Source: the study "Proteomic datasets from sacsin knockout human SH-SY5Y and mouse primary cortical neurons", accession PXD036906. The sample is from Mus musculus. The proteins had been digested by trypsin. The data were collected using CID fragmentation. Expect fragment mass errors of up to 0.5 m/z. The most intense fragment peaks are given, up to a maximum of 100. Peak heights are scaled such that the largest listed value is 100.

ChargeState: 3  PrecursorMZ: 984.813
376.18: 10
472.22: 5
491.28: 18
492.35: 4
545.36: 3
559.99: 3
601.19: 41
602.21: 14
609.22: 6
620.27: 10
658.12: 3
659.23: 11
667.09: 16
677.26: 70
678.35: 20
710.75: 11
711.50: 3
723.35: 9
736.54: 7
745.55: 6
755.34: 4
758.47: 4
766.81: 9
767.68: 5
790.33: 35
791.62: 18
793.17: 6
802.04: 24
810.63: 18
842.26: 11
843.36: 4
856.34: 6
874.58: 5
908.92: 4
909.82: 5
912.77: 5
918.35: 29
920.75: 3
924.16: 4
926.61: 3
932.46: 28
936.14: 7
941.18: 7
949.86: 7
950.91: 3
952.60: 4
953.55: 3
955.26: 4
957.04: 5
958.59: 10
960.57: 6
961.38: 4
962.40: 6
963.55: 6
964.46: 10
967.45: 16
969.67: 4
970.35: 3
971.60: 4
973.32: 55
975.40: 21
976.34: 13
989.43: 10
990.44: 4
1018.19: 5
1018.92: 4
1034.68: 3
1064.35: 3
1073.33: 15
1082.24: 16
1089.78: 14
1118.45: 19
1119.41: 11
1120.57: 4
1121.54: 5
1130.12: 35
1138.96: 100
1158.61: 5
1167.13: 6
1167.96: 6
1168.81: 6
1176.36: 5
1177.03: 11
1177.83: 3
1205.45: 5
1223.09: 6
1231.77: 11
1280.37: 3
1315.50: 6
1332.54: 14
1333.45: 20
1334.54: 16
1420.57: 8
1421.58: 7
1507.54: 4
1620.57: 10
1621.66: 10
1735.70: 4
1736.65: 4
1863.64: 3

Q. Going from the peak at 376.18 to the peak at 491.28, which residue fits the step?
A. Gap 115.10: aspartate (D), residue mass 115.03.

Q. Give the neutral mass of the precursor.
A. 2951.417 Da, obtained as 3 × (m/z − 1.00728).

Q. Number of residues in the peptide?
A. Length: 23 residues.

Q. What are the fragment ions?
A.
m/z 376.18: y1 +K(+229.16)
m/z 491.28: y2 +D
m/z 620.27: y3 +E
m/z 677.26: y4 +G
m/z 790.33: y5 +L
m/z 975.40: y7 +GQ
m/z 545.36: y8^2+ +N
m/z 609.22: y9^2+ +Q
m/z 1332.54: y10 +D
m/z 723.35: y11^2+ +L
m/z 766.81: y12^2+ +S
m/z 874.58: y14^2+ +QS
m/z 1177.03: y20^2+
m/z 472.22: b2 +(+229.16)-QN
m/z 601.19: b3 +E
m/z 755.34: b5 +PG
m/z 842.26: b6 +S
m/z 989.43: b7 +F
m/z 1118.45: b8 +E
m/z 1205.45: b9 +S
m/z 1333.45: b10 +Q
m/z 1420.57: b11 +S
m/z 710.75: b11^2+
m/z 1507.54: b12 +S
m/z 1620.57: b13 +L
m/z 1735.70: b14 +D
m/z 1863.64: b15 +Q
m/z 932.46: b15^2+
m/z 1082.24: b18^2+ +NGQ
m/z 1138.96: b19^2+ +L
m/z 1167.13: b20^2+ +G
m/z 1231.77: b21^2+ +E
m/z 659.23: y4-H2O
m/z 973.32: y16-H2O^2+
m/z 810.63: y13^2+ or b13^2+
m/z 918.35: y6 or y15^2+
m/z 492.35: y2 13C
m/z 678.35: y4 13C
m/z 843.36: b6 13C
m/z 976.34: y7 13C
m/z 990.44: b7 13C
m/z 1119.41: b8 13C
m/z 1334.54: b10 13C
m/z 1421.58: b11 13C
m/z 1621.66: b13 13C
m/z 1736.65: b14 13C

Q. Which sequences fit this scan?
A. {"(+229.16)-QNEPGSFESQSSLDQNGQLGEDK(+229.16)": "99%"}

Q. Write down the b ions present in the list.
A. b2, b3, b5, b6, b7, b8, b9, b10, b11, b12, b13, b14, b15, b18, b19, b20 and b21.